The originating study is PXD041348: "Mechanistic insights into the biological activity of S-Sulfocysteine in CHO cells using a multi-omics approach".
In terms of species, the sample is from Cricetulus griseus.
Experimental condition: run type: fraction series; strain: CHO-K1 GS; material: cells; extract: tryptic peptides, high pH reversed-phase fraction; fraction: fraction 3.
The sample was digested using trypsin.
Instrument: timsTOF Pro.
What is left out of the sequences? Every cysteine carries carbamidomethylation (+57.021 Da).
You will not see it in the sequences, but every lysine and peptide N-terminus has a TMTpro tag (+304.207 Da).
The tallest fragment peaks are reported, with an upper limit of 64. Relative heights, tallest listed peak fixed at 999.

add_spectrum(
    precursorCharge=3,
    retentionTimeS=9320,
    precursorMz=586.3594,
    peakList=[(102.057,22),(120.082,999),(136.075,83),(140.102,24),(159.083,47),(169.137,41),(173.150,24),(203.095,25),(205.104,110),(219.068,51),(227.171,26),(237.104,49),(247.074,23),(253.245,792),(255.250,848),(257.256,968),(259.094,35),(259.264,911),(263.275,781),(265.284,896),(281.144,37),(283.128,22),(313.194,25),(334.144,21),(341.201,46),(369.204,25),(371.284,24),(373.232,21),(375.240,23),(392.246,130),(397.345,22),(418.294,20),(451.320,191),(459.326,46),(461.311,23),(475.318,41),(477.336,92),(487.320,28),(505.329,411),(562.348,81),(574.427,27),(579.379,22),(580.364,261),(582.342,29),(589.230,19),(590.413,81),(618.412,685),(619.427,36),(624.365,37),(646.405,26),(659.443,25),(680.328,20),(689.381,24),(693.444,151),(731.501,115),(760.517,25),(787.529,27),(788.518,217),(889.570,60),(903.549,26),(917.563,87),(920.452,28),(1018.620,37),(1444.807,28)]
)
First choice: SILIGEFLEK
Probability correct: 0.99
Modified residues: only the fixed ones | Monoisotopic mass: 1756.0632 Da | Error: -3.9 ppm | Intensity explained: 35% | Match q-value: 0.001 | Neutral mass: 1756.056 Da
Assignments: 451.320 = y1, 580.364 = y2, 693.444 = y3, 392.246 = b1, 505.329 = b2, 618.412 = b3, 731.501 = b4, 788.518 = b5, 917.563 = b6, 562.348 = y2-H2O, 487.320 = b2-H2O, 477.336 = a2, 590.413 = a3, 889.570 = a6, 120.082 = Imm-F